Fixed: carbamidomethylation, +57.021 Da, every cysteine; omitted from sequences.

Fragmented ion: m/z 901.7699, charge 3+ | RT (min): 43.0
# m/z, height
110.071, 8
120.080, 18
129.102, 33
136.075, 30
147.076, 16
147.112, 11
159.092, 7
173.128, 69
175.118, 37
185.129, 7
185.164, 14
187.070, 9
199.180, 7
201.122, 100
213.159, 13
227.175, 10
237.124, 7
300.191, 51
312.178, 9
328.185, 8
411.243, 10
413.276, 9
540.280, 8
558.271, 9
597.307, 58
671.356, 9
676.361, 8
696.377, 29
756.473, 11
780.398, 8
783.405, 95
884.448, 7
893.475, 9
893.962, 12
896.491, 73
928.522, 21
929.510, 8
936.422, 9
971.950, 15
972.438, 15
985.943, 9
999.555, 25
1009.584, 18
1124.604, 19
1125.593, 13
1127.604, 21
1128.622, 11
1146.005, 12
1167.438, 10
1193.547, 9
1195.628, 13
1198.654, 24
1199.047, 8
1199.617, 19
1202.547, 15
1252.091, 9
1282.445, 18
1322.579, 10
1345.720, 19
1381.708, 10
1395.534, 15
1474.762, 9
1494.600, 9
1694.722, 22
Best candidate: SIVIDCFDKDEGEADILSVGEVHR
Probability: 99%
Mods: only the fixed ones | Elemental formula: C115H183N31O42S | Calculated mass: 2702.2858 Da | Mass error: +0.8 ppm | Matched intensity: 63% | Cleavages seen: 16 of 23 | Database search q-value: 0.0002 | Neutral mass: 2702.288 Da
Fragment assignments: 201.122 -> b2, 783.405 -> y7, 896.491 -> y8, 173.128 -> a2, 597.307 -> y5, 300.191 -> b3, 175.118 -> y1, 696.377 -> y6, 1694.722 -> b15, 1124.604 -> y10, 120.080 -> immonium F, 1009.584 -> y9, 1202.547 -> y21^2+, 185.164 -> int. IV-CO, 1195.628 -> y11, 213.159 -> int. IV, 1146.005 -> y20^2+, 1322.579 -> b11, 1381.708 -> y13, 411.243 -> y3, 227.175 -> int. IL, 312.178 -> y2, 1252.091 -> y22^2+, 1193.547 -> b10, 187.070 -> int. EG, 413.276 -> b4, 328.185 -> int. VID, 110.071 -> immonium H, 540.280 -> y4, 199.180 -> int. IL-CO

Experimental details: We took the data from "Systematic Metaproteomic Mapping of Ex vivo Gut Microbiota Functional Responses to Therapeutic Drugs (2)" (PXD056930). The sample: organism: human gut metagenome; material: feces (ex vivo cultured gut microbiota). The proteins were cleaved with trypsin. Spectra from Orbitrap Exploris 480, fragmentation method HCD.